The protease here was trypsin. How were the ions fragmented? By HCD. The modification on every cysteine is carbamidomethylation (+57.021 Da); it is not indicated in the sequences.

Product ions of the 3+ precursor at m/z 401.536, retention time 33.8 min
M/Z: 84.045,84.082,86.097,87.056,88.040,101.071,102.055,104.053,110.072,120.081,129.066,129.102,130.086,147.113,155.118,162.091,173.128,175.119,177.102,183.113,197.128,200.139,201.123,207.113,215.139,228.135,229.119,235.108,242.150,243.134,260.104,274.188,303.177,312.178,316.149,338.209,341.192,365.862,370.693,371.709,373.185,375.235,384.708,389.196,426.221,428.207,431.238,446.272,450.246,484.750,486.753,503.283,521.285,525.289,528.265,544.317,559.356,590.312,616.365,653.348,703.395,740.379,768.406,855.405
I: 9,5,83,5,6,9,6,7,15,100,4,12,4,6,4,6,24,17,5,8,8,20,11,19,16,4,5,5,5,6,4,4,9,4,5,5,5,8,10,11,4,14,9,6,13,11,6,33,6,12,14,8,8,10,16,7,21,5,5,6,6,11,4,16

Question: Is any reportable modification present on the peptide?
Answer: The answer is no.

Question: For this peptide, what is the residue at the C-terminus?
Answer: Arginine [R].

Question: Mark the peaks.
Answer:
y1: 175.119
y2: 312.178
y3: 426.221
y4: 525.289
y5: 653.348
y6: 740.379
y6++: 370.693
y7: 855.405
y7++: 428.207
y8++: 484.750
y9++: 528.265
b2: 235.108
a2: 207.113
int. SL-CO: 173.128
int. SL-H2O: 183.113
int. QV-CO: 200.139
int. SL: 201.123
int. QV: 228.135
int. LD: 229.119
int. SLD: 316.149
Q-NH3 immonium: 84.045
L/I immonium: 86.097
N immonium: 87.056
D immonium: 88.040
Q immonium: 101.071
H immonium: 110.072
F immonium: 120.081

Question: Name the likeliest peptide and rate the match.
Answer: FSLDSQVNHR [99%]

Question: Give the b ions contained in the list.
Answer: b2.

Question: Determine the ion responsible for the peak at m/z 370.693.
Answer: The peak at m/z 370.693 is y6++: the last 6 residues (SQVNHR), charge 2+.